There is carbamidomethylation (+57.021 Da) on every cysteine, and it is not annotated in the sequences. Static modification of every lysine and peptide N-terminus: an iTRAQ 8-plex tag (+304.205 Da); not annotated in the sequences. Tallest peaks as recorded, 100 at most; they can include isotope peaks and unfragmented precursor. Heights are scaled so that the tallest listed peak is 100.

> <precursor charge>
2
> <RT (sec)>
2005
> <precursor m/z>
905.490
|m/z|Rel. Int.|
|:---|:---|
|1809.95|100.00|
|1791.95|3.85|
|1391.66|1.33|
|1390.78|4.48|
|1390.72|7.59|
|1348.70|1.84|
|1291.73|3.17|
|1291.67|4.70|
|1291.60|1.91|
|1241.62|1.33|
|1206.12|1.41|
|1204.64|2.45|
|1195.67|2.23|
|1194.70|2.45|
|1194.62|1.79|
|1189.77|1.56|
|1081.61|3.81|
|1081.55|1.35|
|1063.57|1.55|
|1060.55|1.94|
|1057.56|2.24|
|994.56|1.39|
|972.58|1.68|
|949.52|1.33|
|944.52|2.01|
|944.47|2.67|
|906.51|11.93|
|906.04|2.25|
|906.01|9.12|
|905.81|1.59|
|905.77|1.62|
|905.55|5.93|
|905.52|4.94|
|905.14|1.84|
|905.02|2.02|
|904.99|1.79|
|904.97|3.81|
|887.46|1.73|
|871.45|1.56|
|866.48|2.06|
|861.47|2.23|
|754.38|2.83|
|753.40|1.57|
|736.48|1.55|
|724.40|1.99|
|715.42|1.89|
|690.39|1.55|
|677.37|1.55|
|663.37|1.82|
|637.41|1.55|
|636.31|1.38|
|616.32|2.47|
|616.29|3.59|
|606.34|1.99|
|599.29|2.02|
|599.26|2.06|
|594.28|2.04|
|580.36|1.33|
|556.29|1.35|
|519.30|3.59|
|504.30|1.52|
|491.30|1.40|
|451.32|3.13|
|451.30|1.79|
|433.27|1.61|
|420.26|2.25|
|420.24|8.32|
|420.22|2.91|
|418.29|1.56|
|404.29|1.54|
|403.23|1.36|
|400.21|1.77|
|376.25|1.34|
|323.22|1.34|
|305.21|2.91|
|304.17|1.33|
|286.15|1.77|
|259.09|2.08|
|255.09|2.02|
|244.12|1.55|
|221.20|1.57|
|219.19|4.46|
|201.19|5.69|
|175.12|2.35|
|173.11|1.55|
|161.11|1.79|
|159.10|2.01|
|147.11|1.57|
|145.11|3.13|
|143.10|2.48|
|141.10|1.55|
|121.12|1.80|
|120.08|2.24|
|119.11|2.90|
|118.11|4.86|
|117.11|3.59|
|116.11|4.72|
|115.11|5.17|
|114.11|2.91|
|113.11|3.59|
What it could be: {"DVSFLTNLPGASER": "99%"}
Chemical formula: C72[13C]7H128N21[15N]O26
Theoretical neutral mass: 1808.9575 Da
Intensity explained: 22%
Bonds covered: 7 of 13
Measured neutral mass: 1808.965 Da
Order not fixed by the main ion series: T6-P9, G10-E13
Annotated peaks:
mz,ion
113.11,reporter ion
114.11,reporter ion
115.11,reporter ion
116.11,reporter ion
117.11,reporter ion
118.11,reporter ion
119.11,reporter ion
121.12,reporter ion
175.12,y1
286.15,y2-H2O
420.24,b1
519.30,b2
599.29,y6-NH3
606.34,b3
753.40,b4
866.48,b5
944.47,y9
949.52,b6-H2O
1057.56,y10
1063.57,b7-H2O
1204.64,y11
1291.67,y12
1291.73,b9
1390.72,y13

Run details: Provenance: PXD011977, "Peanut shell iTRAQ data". The sample was prepared from Arachis hypogaea. Conditions of this sample: run type: fraction series; material: shell; extract: high-pH reversed-phase peptide fraction; itraq channels: mixed treatment conditions. Protein cleavage by trypsin. Instrument: TripleTOF 5600.